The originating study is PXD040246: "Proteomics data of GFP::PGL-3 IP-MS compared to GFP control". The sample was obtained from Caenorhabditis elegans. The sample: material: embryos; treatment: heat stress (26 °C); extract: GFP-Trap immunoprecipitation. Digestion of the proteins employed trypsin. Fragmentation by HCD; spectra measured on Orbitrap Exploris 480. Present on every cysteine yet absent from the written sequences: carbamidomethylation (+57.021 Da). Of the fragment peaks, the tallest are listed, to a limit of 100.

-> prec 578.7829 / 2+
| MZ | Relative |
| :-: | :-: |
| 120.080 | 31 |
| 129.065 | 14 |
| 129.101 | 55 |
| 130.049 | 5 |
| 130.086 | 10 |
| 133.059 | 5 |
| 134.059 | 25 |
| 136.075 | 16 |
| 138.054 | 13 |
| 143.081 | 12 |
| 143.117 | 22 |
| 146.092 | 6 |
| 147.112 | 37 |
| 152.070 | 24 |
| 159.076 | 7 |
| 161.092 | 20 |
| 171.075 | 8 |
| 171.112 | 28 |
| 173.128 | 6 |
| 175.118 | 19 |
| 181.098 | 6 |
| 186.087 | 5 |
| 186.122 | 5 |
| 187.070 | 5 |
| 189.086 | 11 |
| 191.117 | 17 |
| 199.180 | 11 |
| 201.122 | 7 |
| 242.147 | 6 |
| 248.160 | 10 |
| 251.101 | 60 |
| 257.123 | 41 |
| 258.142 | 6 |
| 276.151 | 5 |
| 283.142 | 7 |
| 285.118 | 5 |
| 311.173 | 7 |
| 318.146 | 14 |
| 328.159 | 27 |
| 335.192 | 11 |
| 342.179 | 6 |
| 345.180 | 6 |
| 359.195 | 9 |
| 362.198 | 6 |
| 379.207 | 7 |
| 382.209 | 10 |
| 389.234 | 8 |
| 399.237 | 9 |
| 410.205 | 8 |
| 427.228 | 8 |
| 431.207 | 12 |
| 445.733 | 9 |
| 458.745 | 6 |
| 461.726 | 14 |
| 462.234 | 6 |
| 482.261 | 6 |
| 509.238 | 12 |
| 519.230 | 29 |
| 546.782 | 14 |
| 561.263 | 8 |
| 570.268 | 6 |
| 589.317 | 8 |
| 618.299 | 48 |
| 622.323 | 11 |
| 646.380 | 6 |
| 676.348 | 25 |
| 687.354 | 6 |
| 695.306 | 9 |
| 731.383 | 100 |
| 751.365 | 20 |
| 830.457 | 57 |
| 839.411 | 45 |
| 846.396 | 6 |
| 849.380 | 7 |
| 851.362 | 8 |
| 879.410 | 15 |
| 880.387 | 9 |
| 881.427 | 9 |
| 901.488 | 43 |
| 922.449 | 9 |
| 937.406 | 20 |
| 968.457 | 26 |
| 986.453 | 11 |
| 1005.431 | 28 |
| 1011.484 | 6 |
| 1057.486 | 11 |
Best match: VAM(ox)YSAELEK 99%
Mods: oxidation on M3 | Theoretical neutral mass: 1155.5482 Da | Mass error: +2.7 ppm | From protein: Alpha-soluble NSF attachment protein (snap-1, Q18921) | Location: 167-176
Peak identities: y1 147.11 | y2 276.15 | y3 389.23 | y5 589.32 | y6 676.35 | y7 839.41 | y8 986.45 | y9 1057.49 | b2 171.11 | b3 318.15 | y1-H2O 129.10 | y1-NH3 130.09 | y2-H2O 258.14 | y8-CH4SO 922.45 | a2 143.12 | p-CH4SO^2+ 546.78 | p-NH3^2+ 570.27 | imm(Y) 136.08